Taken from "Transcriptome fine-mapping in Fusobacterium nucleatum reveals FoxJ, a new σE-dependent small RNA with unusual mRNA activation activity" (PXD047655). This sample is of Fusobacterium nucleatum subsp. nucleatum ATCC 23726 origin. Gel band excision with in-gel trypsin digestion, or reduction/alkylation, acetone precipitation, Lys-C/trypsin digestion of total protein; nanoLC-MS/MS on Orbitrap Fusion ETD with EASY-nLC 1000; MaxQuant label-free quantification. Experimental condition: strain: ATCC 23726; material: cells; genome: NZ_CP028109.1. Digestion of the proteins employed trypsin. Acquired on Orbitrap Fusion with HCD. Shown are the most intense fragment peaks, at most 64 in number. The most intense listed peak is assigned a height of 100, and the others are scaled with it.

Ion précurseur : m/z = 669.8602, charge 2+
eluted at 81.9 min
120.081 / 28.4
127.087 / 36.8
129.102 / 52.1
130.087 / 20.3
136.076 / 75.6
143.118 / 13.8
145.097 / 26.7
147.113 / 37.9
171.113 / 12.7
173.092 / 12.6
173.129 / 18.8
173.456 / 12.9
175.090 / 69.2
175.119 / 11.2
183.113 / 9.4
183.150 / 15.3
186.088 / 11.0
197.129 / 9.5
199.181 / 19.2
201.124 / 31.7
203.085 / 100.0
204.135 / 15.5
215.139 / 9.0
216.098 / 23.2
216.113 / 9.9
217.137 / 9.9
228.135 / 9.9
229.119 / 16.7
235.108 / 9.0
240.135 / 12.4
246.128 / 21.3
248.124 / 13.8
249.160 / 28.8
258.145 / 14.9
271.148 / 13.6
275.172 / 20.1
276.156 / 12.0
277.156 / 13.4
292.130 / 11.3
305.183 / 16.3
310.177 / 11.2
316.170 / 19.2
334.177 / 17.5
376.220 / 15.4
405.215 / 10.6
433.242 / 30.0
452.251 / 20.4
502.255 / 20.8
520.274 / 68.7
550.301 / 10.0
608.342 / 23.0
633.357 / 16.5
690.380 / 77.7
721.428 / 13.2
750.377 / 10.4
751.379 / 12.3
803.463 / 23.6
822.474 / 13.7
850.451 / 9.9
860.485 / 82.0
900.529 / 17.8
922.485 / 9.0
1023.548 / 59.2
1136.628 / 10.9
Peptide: AMIYGLGISGTGAK 99%
Molecular formula: C59H99N15O18S
Theoretical neutral mass: 1337.7013 Da
Error: +3.4 ppm
Matched intensity: 63%
Backbone bonds with an ion: 11 of 13
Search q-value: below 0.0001
Protein match: UDP-N-acetylmuramoylalanine--D-glutamate ligase (murD, Q8RDQ1)
Species: Fusobacterium nucleatum
Measured neutral mass: 1337.706 Da
Stretches of unproven order: A1-M2, G12-A13
Fragment ions: y1-H2O 129.102, y1-NH3 130.087, imm Y 136.076, int. GL-CO 143.118, y1 147.113, int. GL 171.113, a2 175.090, y2-NH3 201.124, b2 203.085, int. GTG 216.098, int. GLG 228.135, int. IY-CO 249.160, y3-NH3 258.145, y3 275.172, int. IY 277.156, b3 316.170, int. IYG 334.177, y4 376.220, y5 433.242, y6 520.274, y7 633.357, y8 690.380, y9 803.463, y10 860.485, y11 1023.548, y12 1136.628